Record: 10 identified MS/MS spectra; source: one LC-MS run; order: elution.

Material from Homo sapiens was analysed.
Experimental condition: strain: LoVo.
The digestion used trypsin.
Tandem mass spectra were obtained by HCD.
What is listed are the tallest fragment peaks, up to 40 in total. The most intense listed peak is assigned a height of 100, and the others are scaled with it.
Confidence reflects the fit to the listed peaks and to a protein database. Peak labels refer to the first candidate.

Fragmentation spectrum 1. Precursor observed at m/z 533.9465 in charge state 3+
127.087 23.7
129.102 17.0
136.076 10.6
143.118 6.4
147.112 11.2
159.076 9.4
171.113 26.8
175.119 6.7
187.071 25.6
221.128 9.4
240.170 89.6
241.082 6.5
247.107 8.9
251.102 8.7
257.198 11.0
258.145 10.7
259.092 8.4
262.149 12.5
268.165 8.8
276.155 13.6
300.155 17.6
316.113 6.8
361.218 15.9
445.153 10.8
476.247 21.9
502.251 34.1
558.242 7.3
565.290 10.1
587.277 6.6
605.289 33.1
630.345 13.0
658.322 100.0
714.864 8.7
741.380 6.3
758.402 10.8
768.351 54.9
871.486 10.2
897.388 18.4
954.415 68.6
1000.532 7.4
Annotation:
mz,ion
129.102,y1-H2O
147.112,y1
257.198,a2
258.145,y2-H2O
268.165,b2-NH3
276.155,y2
300.155,IGE internal
316.113,GEE internal
445.153,GEEE internal
502.251,y4
565.290,y9++
630.345,y5
658.322,y11++
714.864,y12++
741.380,y6-NH3
758.402,y6
871.486,y7
1000.532,y8
Top hit: (carb)-KIGEEEIQKPEEK [almost certain, 99%]
Chemical formula: C68H114N18O26
Source protein: Splicing factor 3A subunit 1 (SF3A1, Q15459)
Residues: 487-499

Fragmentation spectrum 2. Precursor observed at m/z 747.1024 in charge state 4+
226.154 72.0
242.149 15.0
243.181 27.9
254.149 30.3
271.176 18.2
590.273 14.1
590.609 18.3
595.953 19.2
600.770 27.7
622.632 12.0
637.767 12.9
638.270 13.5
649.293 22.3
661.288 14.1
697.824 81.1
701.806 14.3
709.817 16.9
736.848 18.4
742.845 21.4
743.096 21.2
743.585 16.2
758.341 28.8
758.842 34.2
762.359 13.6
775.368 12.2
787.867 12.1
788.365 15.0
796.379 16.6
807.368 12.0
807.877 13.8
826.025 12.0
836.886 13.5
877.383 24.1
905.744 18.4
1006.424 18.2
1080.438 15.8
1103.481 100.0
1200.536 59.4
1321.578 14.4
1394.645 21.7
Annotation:
mz,ion
242.149,IQ internal
243.181,a2
254.149,b2-NH3
271.176,b2
595.953,b14+++
600.770,y10++
649.293,y11++
697.824,y12++
742.845,p-NH3++++
743.096,p-NH3++++ iso1
762.359,y6
787.867,b12-NH3++
788.365,b12-NH3++ iso1
796.379,b12++
877.383,y7
905.744,y22+++
1006.424,y8
1103.481,y9
1200.536,y10
1394.645,y12
Top hit: (carb)-KVIQWC(cam)THHKDDPPPPEDDENKEK [highly likely, 90%]
Chemical formula: C128H193N37O44S
Source protein: S-phase kinase-associated protein 1 (SKP1, P63208)
Residues: 57-80

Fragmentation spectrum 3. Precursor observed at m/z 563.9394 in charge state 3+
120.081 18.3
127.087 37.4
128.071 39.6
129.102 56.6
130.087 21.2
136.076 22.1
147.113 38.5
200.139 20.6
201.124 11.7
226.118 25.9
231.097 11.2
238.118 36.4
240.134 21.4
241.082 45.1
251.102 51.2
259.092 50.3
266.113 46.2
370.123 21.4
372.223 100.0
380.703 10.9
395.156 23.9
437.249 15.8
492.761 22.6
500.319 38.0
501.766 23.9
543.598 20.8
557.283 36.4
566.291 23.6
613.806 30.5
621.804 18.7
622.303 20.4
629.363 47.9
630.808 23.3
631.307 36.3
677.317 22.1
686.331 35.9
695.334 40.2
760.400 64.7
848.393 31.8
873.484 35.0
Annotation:
mz,ion
129.102,y1-H2O
130.087,y1-NH3
147.113,y1
226.118,PQ internal
231.097,EE-CO internal
241.082,EE-H2O internal
259.092,EE internal
372.223,y3
380.703,y6++
437.249,y7++
492.761,y8-H2O++
500.319,y4
501.766,y8++
557.283,y9-H2O++
566.291,y9++
621.804,y10-H2O++
622.303,y10-NH3++
629.363,y5
630.808,y10++
686.331,y11-H2O++
695.334,y11++
760.400,y6
873.484,y7
Top hit: (carb)-EKEEEELMEKPQK [almost certain, 99%]
Chemical formula: C70H116N18O28S
Source protein: Protein Red (IK, Q13123)
Residues: 182-194

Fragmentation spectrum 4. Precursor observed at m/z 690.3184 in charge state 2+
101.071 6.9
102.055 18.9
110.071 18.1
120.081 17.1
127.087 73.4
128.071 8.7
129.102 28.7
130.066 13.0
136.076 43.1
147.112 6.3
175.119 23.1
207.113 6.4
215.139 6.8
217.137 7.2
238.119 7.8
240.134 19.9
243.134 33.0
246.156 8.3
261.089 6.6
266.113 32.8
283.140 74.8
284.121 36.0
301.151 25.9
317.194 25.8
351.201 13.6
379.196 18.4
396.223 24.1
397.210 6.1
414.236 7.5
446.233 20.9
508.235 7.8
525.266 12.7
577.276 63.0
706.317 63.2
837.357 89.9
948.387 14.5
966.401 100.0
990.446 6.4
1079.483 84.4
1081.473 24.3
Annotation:
mz,ion
102.055,immonium E
175.119,y1
215.139,LE-CO internal
243.134,LE internal
246.156,y2
261.089,EM internal
283.140,b2-H2O
284.121,b2-NH3
301.151,b2
317.194,y3
396.223,b3-H2O
397.210,b3-NH3
414.236,b3
446.233,y4
525.266,b4-H2O
577.276,y5
706.317,y6
837.357,y7
948.387,y8-H2O
966.401,y8
1079.483,y9
Top hit: (carb)-EKLEMEMEAAR [almost certain, 99%]
Chemical formula: C55H94N16O21S2
Source protein: Non-POU domain-containing octamer-binding protein (NONO, Q15233)
Residues: 294-304

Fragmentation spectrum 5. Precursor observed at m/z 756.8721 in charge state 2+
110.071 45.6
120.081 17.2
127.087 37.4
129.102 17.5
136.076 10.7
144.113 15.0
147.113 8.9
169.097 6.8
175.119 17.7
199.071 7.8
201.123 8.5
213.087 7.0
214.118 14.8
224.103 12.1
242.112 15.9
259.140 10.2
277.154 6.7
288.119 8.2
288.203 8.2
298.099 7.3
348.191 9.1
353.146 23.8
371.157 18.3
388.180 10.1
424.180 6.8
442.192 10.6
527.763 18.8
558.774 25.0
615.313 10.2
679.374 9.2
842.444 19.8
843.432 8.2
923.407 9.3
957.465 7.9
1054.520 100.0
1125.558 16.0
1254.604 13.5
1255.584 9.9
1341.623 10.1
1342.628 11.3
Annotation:
mz,ion
136.076,immonium Y
144.113,a1
169.097,AP internal
175.119,y1
213.087,PD internal
242.112,b2-NH3
259.140,b2
288.119,SEA internal
288.203,y2
371.157,b3-NH3
388.180,b3
442.192,b4-NH3
527.763,y8++
679.374,y5
842.444,y6
957.465,y7
1054.520,y8
1125.558,y9
1254.604,y10
1341.623,y11
1342.628,y11 iso1
Top hit: (carb)-KSEAPDYYEVIR [almost certain, 99%]
Chemical formula: C67H101N17O23
Source protein: Histone acetyltransferase KAT2A (KAT2A, Q92830)
Residues: 759-770

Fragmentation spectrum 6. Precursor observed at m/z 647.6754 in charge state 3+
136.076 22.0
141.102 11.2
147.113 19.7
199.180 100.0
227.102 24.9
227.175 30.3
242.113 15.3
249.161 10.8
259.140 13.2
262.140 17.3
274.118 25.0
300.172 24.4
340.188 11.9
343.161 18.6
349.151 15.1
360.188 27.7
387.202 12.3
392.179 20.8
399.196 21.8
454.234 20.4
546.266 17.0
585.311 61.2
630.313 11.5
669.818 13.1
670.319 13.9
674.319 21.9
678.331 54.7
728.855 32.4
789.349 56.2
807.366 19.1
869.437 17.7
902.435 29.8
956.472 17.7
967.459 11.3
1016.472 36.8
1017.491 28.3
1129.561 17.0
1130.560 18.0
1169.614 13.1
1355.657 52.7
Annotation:
mz,ion
147.113,y1
262.140,y2
340.188,PEL internal
343.161,NLD internal
399.196,y3
546.266,y4
669.818,y11-NH3++
670.319,y11-NH3++ iso1
674.319,y5
678.331,y11++
728.855,y12++
789.349,y6
902.435,y7
1016.472,y8
1129.561,y9
1130.560,y9 iso1
1355.657,y11
Top hit: (carb)-LLSKTPELNLDQFHDK [almost certain, 98%]
Chemical formula: C86H137N23O28
Source protein: Calnexin (CANX, P27824)
Residues: 167-182

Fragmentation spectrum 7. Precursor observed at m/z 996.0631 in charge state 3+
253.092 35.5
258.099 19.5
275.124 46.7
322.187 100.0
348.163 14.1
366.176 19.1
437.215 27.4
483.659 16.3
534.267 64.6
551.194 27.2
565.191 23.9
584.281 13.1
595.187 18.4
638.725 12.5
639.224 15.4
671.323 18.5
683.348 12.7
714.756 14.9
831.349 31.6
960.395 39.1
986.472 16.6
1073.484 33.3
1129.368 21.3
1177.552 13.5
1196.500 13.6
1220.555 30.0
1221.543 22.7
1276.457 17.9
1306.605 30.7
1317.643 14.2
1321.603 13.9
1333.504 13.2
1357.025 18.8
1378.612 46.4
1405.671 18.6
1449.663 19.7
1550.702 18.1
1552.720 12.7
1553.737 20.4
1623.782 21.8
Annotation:
mz,ion
275.124,b2
322.187,y2
437.215,y3
483.659,b8++
534.267,y4
565.191,b9++
595.187,b4
638.725,b10++
639.224,b10++ iso1
671.323,y5
831.349,y6
960.395,y7
1073.484,y8
1129.368,b9
1196.500,y20++
1220.555,y9
1276.457,b10
1321.603,y10
1378.612,y11
1449.663,y12
1550.702,y13
Top hit: HHC(cam)C(cam)PGC(cam)GYFC(cam)TAGTFLEC(cam)HPDFR [almost certain, 99%]
Chemical formula: C127H176N38O37S5
Source protein: Histone-lysine N-methyltransferase EHMT2 (EHMT2, Q96KQ7)
Residues: 491-514

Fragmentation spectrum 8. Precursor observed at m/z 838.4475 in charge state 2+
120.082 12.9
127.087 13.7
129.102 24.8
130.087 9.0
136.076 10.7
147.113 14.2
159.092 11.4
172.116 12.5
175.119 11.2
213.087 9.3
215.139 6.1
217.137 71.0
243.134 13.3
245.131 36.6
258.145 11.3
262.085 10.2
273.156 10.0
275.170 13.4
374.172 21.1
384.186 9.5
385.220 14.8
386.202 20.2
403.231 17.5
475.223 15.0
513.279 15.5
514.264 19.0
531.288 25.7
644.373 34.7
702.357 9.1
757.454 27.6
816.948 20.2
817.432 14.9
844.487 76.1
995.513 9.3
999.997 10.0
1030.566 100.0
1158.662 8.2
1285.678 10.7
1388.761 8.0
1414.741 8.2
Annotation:
mz,ion
129.102,y1-H2O
130.087,y1-NH3
147.113,y1
159.092,immonium W
215.139,LE-CO internal
243.134,LE internal
258.145,y2-NH3
275.170,y2
385.220,y3-H2O
386.202,y3-NH3
403.231,y3
513.279,y4-H2O
514.264,y4-NH3
531.288,y4
644.373,y5
757.454,y6
844.487,y7
1030.566,y8
1158.662,y9
1388.761,y11
Top hit: (carb)-MLETKWSLLQQQK [highly likely, 95%]
Chemical formula: C74H122N20O22S
Source protein: Keratin, type II cytoskeletal 8 (KRT8, P05787)
Residues: 118-130

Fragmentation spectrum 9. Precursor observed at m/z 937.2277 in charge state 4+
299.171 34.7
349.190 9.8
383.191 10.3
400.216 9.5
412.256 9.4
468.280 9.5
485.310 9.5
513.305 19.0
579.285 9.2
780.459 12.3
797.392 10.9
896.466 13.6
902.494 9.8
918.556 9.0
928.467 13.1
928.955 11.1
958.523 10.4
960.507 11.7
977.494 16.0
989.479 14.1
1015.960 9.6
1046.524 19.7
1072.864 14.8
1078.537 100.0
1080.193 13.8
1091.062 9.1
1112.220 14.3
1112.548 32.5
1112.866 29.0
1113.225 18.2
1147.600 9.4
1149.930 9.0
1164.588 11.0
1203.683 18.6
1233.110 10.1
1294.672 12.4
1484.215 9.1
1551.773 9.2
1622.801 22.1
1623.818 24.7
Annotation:
mz,ion
299.171,b3
383.191,PSTP internal
412.256,b4
485.310,a5
513.305,b5
780.459,b8
902.494,y16++
918.556,y8
989.479,y26+++
1078.537,y29+++
1080.193,b30+++
1091.062,y19++
1112.220,y30+++
1112.548,y30+++ iso1
1113.225,b31+++
1149.930,y31+++
1164.588,y20++
1203.683,y11
1233.110,y21++
Top hit: GLQLTPGIGGMQQHFFDDEDRTVPSTPTLVVPHR [highly likely, 90%]
Chemical formula: C165H257N47O51S
Source protein: Nucleoprotein TPR (TPR, P12270)
Residues: 2112-2145
Probable second peptide in the scan: HLAEQFAVGEIITDMAK (2+), giving y3 349.190, b7 797.392, b8 896.466, y9 977.494, y11 1147.600, y12 1294.672, y14 1551.773

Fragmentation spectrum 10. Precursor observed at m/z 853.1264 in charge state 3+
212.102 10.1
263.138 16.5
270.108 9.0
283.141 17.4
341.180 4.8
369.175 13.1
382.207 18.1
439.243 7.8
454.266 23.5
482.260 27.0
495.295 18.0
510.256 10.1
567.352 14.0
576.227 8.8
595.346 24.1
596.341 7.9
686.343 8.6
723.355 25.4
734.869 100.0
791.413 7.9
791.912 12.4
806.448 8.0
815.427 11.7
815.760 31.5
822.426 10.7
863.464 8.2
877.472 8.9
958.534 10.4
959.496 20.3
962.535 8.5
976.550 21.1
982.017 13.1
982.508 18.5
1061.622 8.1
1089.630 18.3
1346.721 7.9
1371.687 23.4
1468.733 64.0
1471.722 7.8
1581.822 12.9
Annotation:
mz,ion
212.102,PN internal
263.138,VY internal
270.108,PN(deam)G internal
283.141,PNA internal
369.175,PN(deam)GV internal
382.207,PNAV internal
454.266,a5
482.260,b5
495.295,PNAVL internal
510.256,PPSLD internal
567.352,a6
595.346,b6
686.343,y11++
723.355,y5
734.869,y12++
791.413,y13++
791.912,y13++ iso1
806.448,b8
815.427,y22+++
815.760,y22+++ iso1
822.426,y6
877.472,b9
958.534,b10-H2O
959.496,y7
976.550,b10
982.017,y17++
1089.630,b11
1371.687,y11
1468.733,y12
1581.822,y13
Top hit: LPN(deam)GVLPNAVLPPSLDHVYAQWR [highly likely, 90%]
Chemical formula: C119H181N31O32
Source protein: Histone-lysine N-methyltransferase 2B (KMT2B, Q9UMN6)
Residues: 1522-1544